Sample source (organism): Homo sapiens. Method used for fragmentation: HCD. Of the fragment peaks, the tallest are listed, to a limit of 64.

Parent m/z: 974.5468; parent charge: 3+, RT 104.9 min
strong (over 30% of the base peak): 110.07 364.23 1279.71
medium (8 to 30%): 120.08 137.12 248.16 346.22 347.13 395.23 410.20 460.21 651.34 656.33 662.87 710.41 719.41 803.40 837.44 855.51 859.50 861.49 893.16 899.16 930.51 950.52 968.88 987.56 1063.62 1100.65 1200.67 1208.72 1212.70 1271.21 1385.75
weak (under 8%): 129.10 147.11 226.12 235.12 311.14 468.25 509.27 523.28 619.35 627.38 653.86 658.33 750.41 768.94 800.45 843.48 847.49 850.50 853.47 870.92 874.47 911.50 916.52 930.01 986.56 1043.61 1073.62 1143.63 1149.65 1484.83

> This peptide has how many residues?
26 amino acid residues.

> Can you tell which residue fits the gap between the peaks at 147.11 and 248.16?
Gap 101.05: threonine (T), residue mass 101.05.

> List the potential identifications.
LLHPQTSPLLHSLVGQHILSVQQFTK - 0.99

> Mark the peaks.
imm H = 110.07, imm F = 120.08, y1-18 = 129.10, y1 = 147.11, internal PQ = 226.12, internal HP = 235.12, y2 = 248.16, b3-18 = 346.22, b3 = 364.23, y3 = 395.23, y4 = 523.28, b11^2+ = 619.35, y5 = 651.34, b12-18^2+ = 653.86, b12^2+ = 662.87, b13-18^2+ = 710.41, b13^2+ = 719.41, y6 = 750.41, b14^2+ = 768.94, y7 = 837.44, y23^3+ = 853.47, b16^2+ = 861.49, b8 = 874.47, y24^3+ = 899.16, y16^2+ = 911.50, b17^2+ = 930.01, b17^2+ 13C = 930.51, y8 = 950.52, precursor-17^3+ = 968.88, b18^2+ = 986.56, b9 = 987.56, y9 = 1063.62, b10 = 1100.65, y10 = 1200.67, y23^2+ = 1279.71, y12 = 1385.75, y13 = 1484.83